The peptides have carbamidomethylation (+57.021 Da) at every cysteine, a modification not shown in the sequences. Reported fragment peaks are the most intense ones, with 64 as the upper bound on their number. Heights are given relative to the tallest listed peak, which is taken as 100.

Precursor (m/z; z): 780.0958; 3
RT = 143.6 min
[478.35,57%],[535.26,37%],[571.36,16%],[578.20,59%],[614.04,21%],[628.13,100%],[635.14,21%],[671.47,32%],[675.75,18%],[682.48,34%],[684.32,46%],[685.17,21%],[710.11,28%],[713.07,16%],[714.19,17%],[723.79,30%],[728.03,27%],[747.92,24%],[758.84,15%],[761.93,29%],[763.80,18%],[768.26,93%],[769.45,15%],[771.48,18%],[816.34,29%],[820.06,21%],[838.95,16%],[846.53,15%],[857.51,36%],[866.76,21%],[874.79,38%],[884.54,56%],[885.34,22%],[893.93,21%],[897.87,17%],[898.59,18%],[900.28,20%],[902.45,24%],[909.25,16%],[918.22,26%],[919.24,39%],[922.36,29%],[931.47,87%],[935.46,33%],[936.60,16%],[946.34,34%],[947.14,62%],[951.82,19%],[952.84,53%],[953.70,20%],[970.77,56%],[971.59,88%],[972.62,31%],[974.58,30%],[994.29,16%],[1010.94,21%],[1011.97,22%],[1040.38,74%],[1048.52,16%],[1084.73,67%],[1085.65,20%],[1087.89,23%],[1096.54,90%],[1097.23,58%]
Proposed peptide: SNSKDIVLIGAGVLSTTFGSMLK (99%)
PTMs: none | Precursor error: +1.8 ppm | Share of listed intensity explained: 43% | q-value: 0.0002 | Protein match: Probable malate:quinone oxidoreductase 2 (mqo2, P65424) | Position in protein: 4-26 | Protein's organism: Staphylococcus aureus | Measured neutral mass: 2337.266 Da
Identified fragments:
[478.35,57%] y4,[535.26,37%] y5,[571.36,16%] n/a,[578.20,59%] n/a,[614.04,21%] n/a,[628.13,100%] b13++,[635.14,21%] n/a,[671.47,32%] n/a,[675.75,18%] n/a,[682.48,34%] y6,[684.32,46%] n/a,[685.17,21%] n/a,[710.11,28%] n/a,[713.07,16%] n/a,[714.19,17%] n/a,[723.79,30%] n/a,[728.03,27%] b15++,[747.92,24%] n/a,[758.84,15%] n/a,[761.93,29%] n/a,[763.80,18%] n/a,[768.26,93%] n/a,[769.45,15%] n/a,[771.48,18%] n/a,[816.34,29%] n/a,[820.06,21%] b17-H2O++,[838.95,16%] n/a,[846.53,15%] n/a,[857.51,36%] b8,[866.76,21%] n/a,[874.79,38%] n/a,[884.54,56%] y8,[885.34,22%] y8 isotope,[893.93,21%] n/a,[897.87,17%] n/a,[898.59,18%] n/a,[900.28,20%] n/a,[902.45,24%] n/a,[909.25,16%] n/a,[918.22,26%] n/a,[919.24,39%] n/a,[922.36,29%] n/a,[931.47,87%] b19++,[935.46,33%] n/a,[936.60,16%] n/a,[946.34,34%] n/a,[947.14,62%] n/a,[951.82,19%] n/a,[952.84,53%] n/a,[953.70,20%] n/a,[970.77,56%] b9,[971.59,88%] y9,[972.62,31%] y9 isotope,[974.58,30%] b20++,[994.29,16%] n/a,[1010.94,21%] n/a,[1011.97,22%] n/a,[1040.38,74%] b21++,[1048.52,16%] n/a,[1084.73,67%] y10,[1085.65,20%] y10 isotope,[1087.89,23%] n/a,[1096.54,90%] b22++,[1097.23,58%] n/a

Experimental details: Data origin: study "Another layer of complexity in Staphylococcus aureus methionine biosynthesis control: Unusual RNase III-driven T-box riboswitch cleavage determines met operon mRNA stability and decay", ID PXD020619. Source organism: Staphylococcus aureus subsp. aureus str. Newman. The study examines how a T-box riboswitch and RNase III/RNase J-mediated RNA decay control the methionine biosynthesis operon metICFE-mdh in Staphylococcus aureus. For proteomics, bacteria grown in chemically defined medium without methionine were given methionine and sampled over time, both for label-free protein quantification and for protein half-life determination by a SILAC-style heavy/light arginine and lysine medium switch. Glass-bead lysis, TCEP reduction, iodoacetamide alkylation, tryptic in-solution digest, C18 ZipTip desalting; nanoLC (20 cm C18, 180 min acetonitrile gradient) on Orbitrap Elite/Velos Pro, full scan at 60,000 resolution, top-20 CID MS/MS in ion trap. Proteolysis: trypsin. Dissociation method: CID. Low-resolution MS/MS; allow 0.5 m/z on fragment masses.